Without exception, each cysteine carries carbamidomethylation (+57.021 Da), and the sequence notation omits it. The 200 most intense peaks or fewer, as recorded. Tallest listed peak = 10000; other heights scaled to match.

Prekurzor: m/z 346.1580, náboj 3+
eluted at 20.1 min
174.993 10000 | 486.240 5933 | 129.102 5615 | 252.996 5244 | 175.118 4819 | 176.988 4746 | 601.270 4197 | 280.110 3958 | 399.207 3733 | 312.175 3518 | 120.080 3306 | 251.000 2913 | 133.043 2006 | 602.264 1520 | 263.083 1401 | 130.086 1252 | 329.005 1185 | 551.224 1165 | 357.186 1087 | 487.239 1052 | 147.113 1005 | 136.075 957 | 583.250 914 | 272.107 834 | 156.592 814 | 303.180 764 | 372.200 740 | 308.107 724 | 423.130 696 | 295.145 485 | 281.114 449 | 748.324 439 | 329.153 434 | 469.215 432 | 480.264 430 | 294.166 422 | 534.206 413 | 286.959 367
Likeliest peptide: KCFDSSHR (confident)
Modified residues: only the fixed ones; Molecular formula: C42H65N15O14S; Precursor error: -3.3 ppm; Share of listed intensity explained: 44%; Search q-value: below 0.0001; Species: Rattus norvegicus; Order not shown by the fragments: K1-C2
Annotated peaks: 486.240 is y4+ | 175.118 is y1+ | 601.270 is y5+ | 399.207 is y3+ | 312.175 is y2+ | 120.080 is imm. F | 133.043 is imm. C(cam) | 551.224 is b4+ | 487.239 is y4+ isotope | 583.250 is y5-H2O+ | 272.107 is b2-NH3+ | 156.592 is y2++ | 423.130 is internal CFD | 295.145 is y2-NH3+ | 748.324 is y6+ | 469.215 is y4-NH3+ | 294.166 is y2-H2O+ | 534.206 is b4-NH3+

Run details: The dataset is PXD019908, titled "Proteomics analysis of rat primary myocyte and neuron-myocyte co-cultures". Sample from Rattus norvegicus. Protease used: trypsin. For these measurements the instrument was Q Exactive.